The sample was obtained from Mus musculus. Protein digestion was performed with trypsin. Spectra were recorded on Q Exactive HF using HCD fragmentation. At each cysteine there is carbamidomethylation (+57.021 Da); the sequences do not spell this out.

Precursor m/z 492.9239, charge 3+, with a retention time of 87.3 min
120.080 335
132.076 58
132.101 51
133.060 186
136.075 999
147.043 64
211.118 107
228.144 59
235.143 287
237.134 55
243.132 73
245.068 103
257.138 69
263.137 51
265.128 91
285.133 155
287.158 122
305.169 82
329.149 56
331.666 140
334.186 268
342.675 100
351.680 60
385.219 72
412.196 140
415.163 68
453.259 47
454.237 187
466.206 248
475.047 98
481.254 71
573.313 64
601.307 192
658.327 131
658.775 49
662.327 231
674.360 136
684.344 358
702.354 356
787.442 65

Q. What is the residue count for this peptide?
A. 12 residues in total.

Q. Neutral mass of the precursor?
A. The neutral mass is 1475.750 Da, from (m/z − 1.00728) × 3.

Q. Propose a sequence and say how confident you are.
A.
1) ARPEFTLPVHFY, 0.99

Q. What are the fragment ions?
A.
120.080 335 imm. F
132.076 58 ?
132.101 51 ?
133.060 186 ?
136.075 999 imm. Y
147.043 64 ?
211.118 107 b2-NH3
228.144 59 b2
235.143 287 ?
237.134 55 internal VH
243.132 73 ?
245.068 103 ?
257.138 69 internal HF-CO
263.137 51 ?
265.128 91 ?
285.133 155 internal HF
287.158 122 ?
305.169 82 ?
329.149 56 y2
331.666 140 y5(2+)
334.186 268 internal PVH
342.675 100 b6-H2O(2+)
351.680 60 b6(2+)
385.219 72 ?
412.196 140 ?
415.163 68 ?
453.259 47 ?
454.237 187 b4
466.206 248 y3
475.047 98 ?
481.254 71 internal PVHF
573.313 64 a5
601.307 192 b5
658.327 131 ?
658.775 49 ?
662.327 231 y5
674.360 136 a6
684.344 358 b6-H2O
702.354 356 b6
787.442 65 ?

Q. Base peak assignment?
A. mz=136.075; ion=imm. Y; description=the immonium ion of tyrosine

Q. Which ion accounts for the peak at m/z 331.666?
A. What appears at m/z 331.666 is y5(2+), namely the last 5 residues (PVHFY), charge 2+.